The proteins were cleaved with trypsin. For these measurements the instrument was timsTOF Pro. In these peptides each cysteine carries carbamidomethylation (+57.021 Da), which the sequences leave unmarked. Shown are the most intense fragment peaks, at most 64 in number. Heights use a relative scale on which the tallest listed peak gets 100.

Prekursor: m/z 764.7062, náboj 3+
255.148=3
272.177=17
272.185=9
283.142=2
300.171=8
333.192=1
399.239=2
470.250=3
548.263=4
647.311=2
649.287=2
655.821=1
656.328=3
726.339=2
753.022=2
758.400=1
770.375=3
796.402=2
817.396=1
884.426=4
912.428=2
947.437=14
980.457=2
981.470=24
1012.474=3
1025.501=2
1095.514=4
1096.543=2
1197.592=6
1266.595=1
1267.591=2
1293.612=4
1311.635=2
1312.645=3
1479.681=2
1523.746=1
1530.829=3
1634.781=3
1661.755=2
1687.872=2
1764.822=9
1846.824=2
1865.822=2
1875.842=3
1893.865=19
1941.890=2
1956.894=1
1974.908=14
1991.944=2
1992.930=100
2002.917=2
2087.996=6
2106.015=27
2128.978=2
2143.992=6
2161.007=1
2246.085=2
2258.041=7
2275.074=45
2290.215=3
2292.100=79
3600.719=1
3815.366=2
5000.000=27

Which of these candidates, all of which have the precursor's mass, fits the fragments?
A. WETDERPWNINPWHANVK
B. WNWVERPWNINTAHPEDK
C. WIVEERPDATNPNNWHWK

Select C (WIVEERPDATNPNNWHWK).

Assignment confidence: 0.99
Fragment assignments: 272.18 -> a2, 300.17 -> b2, 333.19 -> y2, 399.24 -> b3, 470.25 -> y3, 548.26 -> y8^2+, 647.31 -> b11-H2O^2+, 649.29 -> internal PNNWH, 656.33 -> y4, 770.38 -> y5, 796.40 -> b6-NH3, 947.44 -> y15^2+, 980.46 -> b16^2+, 981.47 -> y7, 1025.50 -> b8, 1095.51 -> y8, 1096.54 -> b9, 1197.59 -> b10, 1267.59 -> y10, 1293.61 -> b11-H2O, 1311.64 -> b11, 1312.65 -> b11 M+1, 1479.68 -> y12, 1764.82 -> y14, 1875.84 -> y15-H2O, 1893.87 -> y15, 1941.89 -> b16-H2O, 1974.91 -> y16-H2O, 1992.93 -> y16, 2088.00 -> y17-H2O, 2106.02 -> y17, 2128.98 -> b17-NH3, 2292.10 -> prec